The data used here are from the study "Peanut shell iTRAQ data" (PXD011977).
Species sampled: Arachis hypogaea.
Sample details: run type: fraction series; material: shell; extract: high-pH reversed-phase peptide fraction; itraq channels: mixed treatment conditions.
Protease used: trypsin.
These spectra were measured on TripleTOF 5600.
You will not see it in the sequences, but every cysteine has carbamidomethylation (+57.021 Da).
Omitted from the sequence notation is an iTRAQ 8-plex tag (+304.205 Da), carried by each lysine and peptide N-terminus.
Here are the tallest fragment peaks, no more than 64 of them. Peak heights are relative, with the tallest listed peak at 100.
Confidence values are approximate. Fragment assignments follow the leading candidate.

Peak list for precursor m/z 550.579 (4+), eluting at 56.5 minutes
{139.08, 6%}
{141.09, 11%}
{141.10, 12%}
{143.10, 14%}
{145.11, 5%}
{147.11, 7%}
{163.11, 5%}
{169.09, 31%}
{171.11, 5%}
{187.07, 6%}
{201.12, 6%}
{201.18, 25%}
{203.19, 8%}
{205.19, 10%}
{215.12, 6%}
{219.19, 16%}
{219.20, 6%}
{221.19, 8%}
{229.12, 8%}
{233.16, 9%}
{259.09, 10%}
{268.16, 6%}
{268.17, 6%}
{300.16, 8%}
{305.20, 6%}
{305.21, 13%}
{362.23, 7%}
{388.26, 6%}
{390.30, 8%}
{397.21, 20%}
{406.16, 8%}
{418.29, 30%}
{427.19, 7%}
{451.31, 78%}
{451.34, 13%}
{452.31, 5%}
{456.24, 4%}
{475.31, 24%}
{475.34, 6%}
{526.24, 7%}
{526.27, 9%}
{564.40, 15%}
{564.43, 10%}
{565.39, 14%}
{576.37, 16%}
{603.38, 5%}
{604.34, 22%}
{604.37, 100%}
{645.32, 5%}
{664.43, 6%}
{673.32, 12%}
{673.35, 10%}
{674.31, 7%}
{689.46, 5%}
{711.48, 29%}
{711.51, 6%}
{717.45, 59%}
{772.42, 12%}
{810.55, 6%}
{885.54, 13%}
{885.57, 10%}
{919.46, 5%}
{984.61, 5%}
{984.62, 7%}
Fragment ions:
604.37,b3
451.31,y1
717.45,b4
418.29,b1
711.48,y3
475.31,b2
397.21,int GEIP
576.37,a3
564.40,y2
885.54,b6
673.32,int PAVEEF
259.09,int EE
229.12,int VE
390.30,a1
406.16,int EEF
810.55,y4
201.12,int VE-CO
984.61,b7
Ranking:
1. IGEIPAVEEFVFLK (confidence 99%)
Modified residues: only the fixed ones
Share of listed intensity explained: 52%
Bonds covered: 10 of 13
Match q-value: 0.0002